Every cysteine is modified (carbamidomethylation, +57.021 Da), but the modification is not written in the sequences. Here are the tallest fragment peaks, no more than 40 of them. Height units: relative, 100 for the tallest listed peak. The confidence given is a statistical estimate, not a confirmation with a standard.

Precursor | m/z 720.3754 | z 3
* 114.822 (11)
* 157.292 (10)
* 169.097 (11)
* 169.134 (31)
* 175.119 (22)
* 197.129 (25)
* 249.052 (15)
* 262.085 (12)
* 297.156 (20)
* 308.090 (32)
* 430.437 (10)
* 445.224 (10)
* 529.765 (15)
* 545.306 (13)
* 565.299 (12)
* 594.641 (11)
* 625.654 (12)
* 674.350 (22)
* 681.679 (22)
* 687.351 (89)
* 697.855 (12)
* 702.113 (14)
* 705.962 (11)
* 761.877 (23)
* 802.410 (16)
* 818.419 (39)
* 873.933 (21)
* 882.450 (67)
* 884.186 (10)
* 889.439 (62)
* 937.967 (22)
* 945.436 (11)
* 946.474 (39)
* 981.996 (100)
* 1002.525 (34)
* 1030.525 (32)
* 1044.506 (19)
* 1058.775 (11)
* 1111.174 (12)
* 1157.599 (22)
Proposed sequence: VPAQQLQEAGILSQEELQR with a sodium ion in place of a proton (+21.982 Da) (unlocalised) - 0.90
From protein: Plectin (Plec, Q9QXS1)
Labelled peaks:
169.097 int PA
169.134 a2
175.119 y1
197.129 b2
297.156 int PAQ
445.224 y7^2
545.306 y4
674.350 y5
687.351 y18^3
697.855 y12^2
761.877 y13^2
802.410 y6
818.419 y14^2
873.933 y15-NH3^2
882.450 y15^2
889.439 y7
937.967 y16-NH3^2
946.474 y16^2
981.996 y17^2
1002.525 y8
1030.525 y18^2
1044.506 b10
1157.599 b11

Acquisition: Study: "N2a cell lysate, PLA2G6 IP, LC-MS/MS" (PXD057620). The sample was sourced from Mus musculus. N2a lysate (1% NP-40) immunoprecipitated with anti-PLA2G6 or IgG on protein G beads; in-gel trypsin digestion; EASY nLC-1200 with 60 min gradient; Q Exactive HF-X, DDA top-20 HCD; Proteome Discoverer search. Sample details: strain: N2a; material: cell lysate; treatment: IgG control pull-down; medium: DMEM with 10% fetal bovine serum; extract: co-immunoprecipitation, in-gel trypsin digest. Proteolysis: trypsin. Precursor fragmentation: HCD.